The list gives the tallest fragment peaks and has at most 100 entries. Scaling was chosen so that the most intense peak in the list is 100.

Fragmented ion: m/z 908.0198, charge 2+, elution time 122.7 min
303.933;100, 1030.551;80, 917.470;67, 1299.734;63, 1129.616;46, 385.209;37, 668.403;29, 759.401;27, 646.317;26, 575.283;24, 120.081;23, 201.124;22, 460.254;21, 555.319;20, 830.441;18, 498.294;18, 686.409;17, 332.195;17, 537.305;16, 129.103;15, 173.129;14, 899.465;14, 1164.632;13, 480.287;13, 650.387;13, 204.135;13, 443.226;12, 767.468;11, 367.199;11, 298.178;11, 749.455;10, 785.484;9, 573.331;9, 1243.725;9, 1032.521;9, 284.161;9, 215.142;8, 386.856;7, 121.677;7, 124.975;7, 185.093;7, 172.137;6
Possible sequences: {"SLTTLGLVISALADQGAGK": "99%"}
Modified residues: none; Chemical formula: C79H139N21O27; Order not fixed by the main ion series: S1-L2, T3-L5, G16-A17, G18-K19
Ion assignments:
  129.103 y1-H2O
  173.129 a2
  201.124 b2
  204.135 y2
  215.142 int(LT)
  284.161 b3-H2O
  332.195 y4
  385.209 b4-H2O
  443.226 y5-NH3
  460.254 y5
  498.294 b5-H2O
  555.319 b6-H2O
  573.331 b6
  575.283 y6
  646.317 y7
  668.403 b7-H2O
  686.409 b7
  759.401 y8
  767.468 b8-H2O
  785.484 b8
  830.441 y9
  899.465 y10-H2O
  917.470 y10
  1030.551 y11
  1129.616 y12
  1299.734 y14

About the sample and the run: Origin (species): Mus musculus. Recorded for this sample: genotype: wild type; health: healthy. The peptides result from digestion with trypsin. Instrument: Q Exactive HF-X (fragmentation by HCD).